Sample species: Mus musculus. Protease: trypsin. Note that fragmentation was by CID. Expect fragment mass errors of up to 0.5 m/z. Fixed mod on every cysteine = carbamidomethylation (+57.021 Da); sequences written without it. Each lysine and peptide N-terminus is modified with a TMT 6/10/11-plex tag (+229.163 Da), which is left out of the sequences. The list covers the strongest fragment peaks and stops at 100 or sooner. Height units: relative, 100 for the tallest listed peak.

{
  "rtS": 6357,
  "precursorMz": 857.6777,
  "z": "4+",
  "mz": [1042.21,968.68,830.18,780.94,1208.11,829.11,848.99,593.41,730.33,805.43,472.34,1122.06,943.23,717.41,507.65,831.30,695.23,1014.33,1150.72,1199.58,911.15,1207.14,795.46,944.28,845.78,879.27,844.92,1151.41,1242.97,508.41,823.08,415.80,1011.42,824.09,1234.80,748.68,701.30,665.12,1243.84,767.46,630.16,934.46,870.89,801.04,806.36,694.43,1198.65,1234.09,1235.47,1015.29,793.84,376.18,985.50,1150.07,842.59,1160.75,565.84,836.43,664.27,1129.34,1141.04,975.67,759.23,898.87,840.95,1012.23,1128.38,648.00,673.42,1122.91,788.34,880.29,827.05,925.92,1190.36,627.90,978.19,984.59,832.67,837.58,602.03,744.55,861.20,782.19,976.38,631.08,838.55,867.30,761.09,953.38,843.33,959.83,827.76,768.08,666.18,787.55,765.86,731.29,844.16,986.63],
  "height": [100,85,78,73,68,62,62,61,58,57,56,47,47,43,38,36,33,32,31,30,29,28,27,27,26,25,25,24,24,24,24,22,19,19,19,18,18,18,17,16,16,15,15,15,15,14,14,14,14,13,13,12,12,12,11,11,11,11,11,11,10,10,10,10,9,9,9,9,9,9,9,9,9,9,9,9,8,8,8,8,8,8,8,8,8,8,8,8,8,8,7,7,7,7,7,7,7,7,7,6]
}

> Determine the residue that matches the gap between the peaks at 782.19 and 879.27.
A residue mass of 97.05, that of proline (P), matches the observed gap of 97.08.

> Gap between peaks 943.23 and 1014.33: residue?
The gap is 71.10, which matches alanine (A), residue mass 71.04.

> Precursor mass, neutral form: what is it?
(m/z − 1.00728) × 4 = 3426.682 Da.

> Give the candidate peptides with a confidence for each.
{"MLDQLLANGCFDIFTAEENHPFCVK": "secure, 99%"}

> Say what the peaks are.
y1 +K at 376.18 | y4 +FCV at 782.19 | y5 +P at 879.27 | y10++ at 730.33 | y11++ +T at 780.94 | y14++ +DIF at 968.68 | y15++ +F at 1042.21 | y16++ +C at 1122.06 | y17++ +G at 1150.72 | y18+++ +N at 805.43 | y19++ +A at 1242.97 | y19+++ at 829.11 | b4 at 717.41 | b5 +L at 830.18 | b6 +L at 943.23 | b7 +A at 1014.33 | b8 +N at 1128.38 | b14++ at 934.46 | y15+++ or y9++ at 695.23 | b5 iso1 at 831.30 | y5 iso1 at 880.29 | b6 iso1 at 944.28 | b7 iso1 at 1015.29

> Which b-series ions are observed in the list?
b4, b5, b6, b7, b8 and b14.

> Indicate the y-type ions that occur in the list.
y1, y4, y5, y10, y11, y14, y15, y16, y17, y18 and y19.